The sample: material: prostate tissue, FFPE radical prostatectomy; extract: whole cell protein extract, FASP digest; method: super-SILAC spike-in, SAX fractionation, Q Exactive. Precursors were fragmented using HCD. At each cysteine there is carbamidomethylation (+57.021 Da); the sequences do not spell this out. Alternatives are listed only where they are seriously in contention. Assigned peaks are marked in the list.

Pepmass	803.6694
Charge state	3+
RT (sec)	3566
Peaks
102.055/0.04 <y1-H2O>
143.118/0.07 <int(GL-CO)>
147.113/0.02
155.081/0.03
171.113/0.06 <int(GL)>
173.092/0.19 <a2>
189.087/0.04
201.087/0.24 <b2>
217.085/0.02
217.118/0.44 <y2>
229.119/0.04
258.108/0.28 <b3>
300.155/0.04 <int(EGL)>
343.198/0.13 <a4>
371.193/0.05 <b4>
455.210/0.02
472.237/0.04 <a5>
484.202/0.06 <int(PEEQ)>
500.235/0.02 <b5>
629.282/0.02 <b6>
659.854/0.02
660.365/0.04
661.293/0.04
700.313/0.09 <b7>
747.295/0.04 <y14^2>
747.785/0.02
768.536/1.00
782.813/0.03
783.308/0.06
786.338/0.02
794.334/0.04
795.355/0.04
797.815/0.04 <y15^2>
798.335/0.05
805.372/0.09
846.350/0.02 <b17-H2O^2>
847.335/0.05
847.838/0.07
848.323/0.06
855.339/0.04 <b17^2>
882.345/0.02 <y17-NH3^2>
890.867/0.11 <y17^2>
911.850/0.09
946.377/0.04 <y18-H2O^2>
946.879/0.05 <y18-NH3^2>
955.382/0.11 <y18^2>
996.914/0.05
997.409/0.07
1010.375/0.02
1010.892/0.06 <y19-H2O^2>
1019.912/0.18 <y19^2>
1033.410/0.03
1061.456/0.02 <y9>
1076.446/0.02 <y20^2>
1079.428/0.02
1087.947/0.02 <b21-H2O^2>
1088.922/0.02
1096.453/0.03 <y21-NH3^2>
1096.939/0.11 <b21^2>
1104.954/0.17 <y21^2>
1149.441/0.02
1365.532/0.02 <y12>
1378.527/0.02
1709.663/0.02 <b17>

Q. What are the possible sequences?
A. AEGLEEADTGASGCHSHPEEQPT (near certain, 99%)

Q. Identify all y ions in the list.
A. y2, y9, y12, y14, y15, y17, y18, y19, y20 and y21.

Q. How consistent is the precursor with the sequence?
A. The expected m/z is 803.6680, making the error +1.7 ppm.

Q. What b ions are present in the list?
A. b2, b3, b4, b5, b6, b7, b17 and b21.